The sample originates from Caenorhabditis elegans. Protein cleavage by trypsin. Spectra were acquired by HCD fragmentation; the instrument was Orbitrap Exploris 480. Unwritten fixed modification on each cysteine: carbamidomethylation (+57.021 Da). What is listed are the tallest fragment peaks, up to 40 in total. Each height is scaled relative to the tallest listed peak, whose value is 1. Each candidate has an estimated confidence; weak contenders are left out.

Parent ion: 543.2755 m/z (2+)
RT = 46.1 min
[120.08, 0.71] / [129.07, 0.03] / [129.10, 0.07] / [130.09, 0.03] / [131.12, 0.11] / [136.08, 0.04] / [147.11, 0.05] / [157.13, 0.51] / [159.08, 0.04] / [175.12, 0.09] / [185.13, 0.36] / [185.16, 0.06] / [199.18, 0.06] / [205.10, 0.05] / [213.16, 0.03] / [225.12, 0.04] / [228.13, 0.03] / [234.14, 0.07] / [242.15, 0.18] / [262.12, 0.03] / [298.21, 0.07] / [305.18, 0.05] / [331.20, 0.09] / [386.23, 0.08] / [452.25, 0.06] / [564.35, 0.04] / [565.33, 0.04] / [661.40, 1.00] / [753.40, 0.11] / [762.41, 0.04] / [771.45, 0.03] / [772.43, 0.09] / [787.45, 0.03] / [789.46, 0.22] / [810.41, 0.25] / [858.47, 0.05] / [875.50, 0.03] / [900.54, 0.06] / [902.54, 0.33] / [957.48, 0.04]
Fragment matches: 147.11 -> y1 +K; 234.14 -> y2 +S; 305.18 -> y3 +A; 452.25 -> y4 +F; 565.33 -> y5 +L; 753.40 -> y7 +GM; 810.41 -> y8 +G; 957.48 -> y9 +F; 129.07 -> b2 +GA; 129.10 -> y1-H2O; 130.09 -> y1-NH3; 262.12 -> int. FGG; 120.08 -> Imm-F
Interpretation: GAFGGMLFASK (confidence 99%)
Modifications: none
Elemental formula: C50H76N12O13S
Calculated mass: 1084.5376 Da
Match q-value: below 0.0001
Protein match: Putative thiosulfate sulfurtransferase mpst-1 (mpst-1, O17730)
Species: Caenorhabditis elegans
Neutral mass: 1084.536 Da
Order taken from the database: G1-A2, G5-M6